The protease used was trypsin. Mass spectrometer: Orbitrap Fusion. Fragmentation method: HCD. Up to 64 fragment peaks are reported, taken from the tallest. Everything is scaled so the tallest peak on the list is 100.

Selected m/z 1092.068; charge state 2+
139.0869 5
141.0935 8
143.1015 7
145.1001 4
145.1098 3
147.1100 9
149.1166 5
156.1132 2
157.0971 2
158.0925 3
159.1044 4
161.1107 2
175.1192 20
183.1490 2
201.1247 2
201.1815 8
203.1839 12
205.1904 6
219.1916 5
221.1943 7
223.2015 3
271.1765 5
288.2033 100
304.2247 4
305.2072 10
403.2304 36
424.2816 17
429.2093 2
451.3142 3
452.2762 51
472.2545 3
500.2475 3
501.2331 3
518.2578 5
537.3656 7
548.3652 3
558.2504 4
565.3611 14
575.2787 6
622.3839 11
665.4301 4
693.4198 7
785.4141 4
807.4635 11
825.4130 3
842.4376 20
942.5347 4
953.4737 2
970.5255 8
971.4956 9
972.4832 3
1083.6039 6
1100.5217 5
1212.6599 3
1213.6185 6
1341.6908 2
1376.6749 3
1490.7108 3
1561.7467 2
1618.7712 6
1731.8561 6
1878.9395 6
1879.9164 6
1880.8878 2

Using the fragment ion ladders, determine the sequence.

The neutral mass is 2182.121 Da for the 2+ precursor at m/z 1092.068.

The y-ion series, read from the C-terminus, with a start of 19.018 (water plus a proton):
y1 175.1192: +156.1014 = R
y2 288.2033: +113.0841 = L/I
y3 403.2304: +115.0271 = D
y4 518.2578: +115.0274 = perhaps D
y5 575.2787: +57.0209 = G
y7 785.4141: +210.1354 = possibly L/I + P
y8 842.4376: +57.0235 = G
y10 1100.5217: +258.0841 = perhaps E + E
y11 1213.6185: +113.0968 = L/I
y12 1376.6749: +163.0564 = Y
y13 1490.7108: +114.0359 = N
y14 1561.7467: +71.0359 = A
y15 1618.7712: +57.0245 = G
y16 1731.8561: +113.0849 = L/I
Last y -> MH+ (whole peptide): 451.27 = F with the terminal +304.21

b series, N-terminal residue first, counted from a proton (1.007):
b1 452.2762: +451.2689 = F with the terminal +304.21
b2 565.3611: +113.0849 = L/I
b3 622.3839: +57.0228 = G
b4 693.4198: +71.0359 = A
b5 807.4635: +114.0437 = N
b6 970.5255: +163.0620 = Y
b7 1083.6039: +113.0784 = L/I
b8 1212.6599: +129.0560 = E
b9 1341.6908: +129.0309 = E

Result: [iTRAQ8plex]-FLGANYLEEG[gap 210.1354]G[gap 115.0274]DLR, incomplete where a mass is shown. Any L could be I.

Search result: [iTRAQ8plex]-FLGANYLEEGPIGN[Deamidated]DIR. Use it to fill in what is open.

- PI: calculated 210.137, observed 210.1354
- N[Deamidated]: calculated 115.027, observed 115.0274
Whole peptide: calculated 2182.121 Da, measured 2182.121.

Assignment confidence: near certain, 99%
Explained peaks: y(1)-NH3 = 158.0925 | y(1) = 175.1192 | y(2)-NH3 = 271.1765 | y(2) = 288.2033 | y(3) = 403.2304 | a(1) = 424.2816 | b(1) = 452.2762 | y(4)-H2O = 500.2475 | y(4)-NH3 = 501.2331 | y(4) = 518.2578 | a(2) = 537.3656 | y(5)-NH3 = 558.2504 | b(2) = 565.3611 | y(5) = 575.2787 | b(3) = 622.3839 | a(4) = 665.4301 | b(4) = 693.4198 | y(7) = 785.4141 | b(5) = 807.4635 | y(8)-NH3 = 825.4130 | y(8) = 842.4376 | a(6) = 942.5347 | y(9)-H2O = 953.4737 | b(6) = 970.5255 | b(7) = 1083.6039 | y(10) = 1100.5217 | b(8) = 1212.6599 | y(11) = 1213.6185 | b(9) = 1341.6908 | y(12) = 1376.6749 | y(13) = 1490.7108 | y(14) = 1561.7467 | y(15) = 1618.7712 | y(16) = 1731.8561